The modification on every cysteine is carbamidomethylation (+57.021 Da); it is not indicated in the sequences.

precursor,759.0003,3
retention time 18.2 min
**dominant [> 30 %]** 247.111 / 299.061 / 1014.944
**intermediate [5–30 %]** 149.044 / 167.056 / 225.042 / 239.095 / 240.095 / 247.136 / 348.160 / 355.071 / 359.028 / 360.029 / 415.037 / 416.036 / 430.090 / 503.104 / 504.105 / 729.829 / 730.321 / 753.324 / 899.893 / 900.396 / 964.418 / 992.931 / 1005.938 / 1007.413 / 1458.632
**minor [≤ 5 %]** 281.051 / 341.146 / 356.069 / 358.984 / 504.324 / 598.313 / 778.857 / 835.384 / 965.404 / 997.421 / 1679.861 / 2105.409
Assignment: SQDNRKKEQDGGDPNEETPM - 0.90
Share of listed intensity explained: 50% | Source protein: P2Y purinoceptor 12 (P2RY12, Q9H244) | Measured neutral mass: 2273.979 Da | Residues whose order the peaks leave open: S1-D13, P14-N15, P19-M20
Annotation: 247.111 y2, 341.146 internal PNE, 348.160 y3, 729.829 b13^2, 753.324 precursor-NH3^3, 835.384 b15^2, 899.893 b16^2, 900.396 b16^2 iso1, 964.418 b17^2, 1005.938 b18-H2O^2, 1014.944 b18^2, 1458.632 b13

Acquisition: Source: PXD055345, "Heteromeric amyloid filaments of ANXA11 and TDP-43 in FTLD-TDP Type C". The sample analysed here came from Homo sapiens. Proteins were subjected to digestion with chymotrypsin. The fragmentation method was HCD, and the measurements were made on Q Exactive Plus.